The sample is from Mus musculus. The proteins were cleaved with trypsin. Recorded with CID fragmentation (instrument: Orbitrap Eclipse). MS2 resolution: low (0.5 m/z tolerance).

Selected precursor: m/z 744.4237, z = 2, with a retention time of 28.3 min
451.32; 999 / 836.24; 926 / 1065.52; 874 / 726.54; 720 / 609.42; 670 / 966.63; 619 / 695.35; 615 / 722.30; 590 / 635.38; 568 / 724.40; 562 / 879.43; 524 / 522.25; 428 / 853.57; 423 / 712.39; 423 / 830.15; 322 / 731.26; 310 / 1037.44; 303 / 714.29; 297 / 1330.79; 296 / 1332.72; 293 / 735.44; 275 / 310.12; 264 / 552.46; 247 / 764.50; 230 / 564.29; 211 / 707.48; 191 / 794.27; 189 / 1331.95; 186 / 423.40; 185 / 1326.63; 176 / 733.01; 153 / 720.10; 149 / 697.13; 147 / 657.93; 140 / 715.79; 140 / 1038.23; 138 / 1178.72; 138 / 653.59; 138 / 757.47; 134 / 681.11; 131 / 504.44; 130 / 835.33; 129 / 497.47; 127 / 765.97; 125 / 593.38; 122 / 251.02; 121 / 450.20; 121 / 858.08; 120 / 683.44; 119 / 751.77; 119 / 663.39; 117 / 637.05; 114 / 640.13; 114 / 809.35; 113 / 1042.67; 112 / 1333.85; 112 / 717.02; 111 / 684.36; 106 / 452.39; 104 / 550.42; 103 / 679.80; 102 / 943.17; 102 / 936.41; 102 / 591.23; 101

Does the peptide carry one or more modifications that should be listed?
Yes. Modification entry: a TMTpro tag on K11.

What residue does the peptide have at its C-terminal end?
Lysine, symbol K.

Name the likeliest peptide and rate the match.
TAHIVLEDGTK(tmtpro)
How sure: firm, 99%
Close rivals: none

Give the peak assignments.
310.12 = b3; 451.32 = y1; 452.39 = y1 isotope; 522.25 = b5; 552.46 = y2; 609.42 = y3; 635.38 = b6; 707.48 = y4-NH3; 724.40 = y4; 735.44 = prec-H2O^2; 764.50 = b7; 853.57 = y5; 879.43 = b8; 936.41 = b9; 966.63 = y6; 1037.44 = b10; 1065.52 = y7; 1178.72 = y8

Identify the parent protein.
Carbamoyl-phosphate synthase [ammonia], mitochondrial (Cps1, Q8C196), residues 45 to 55.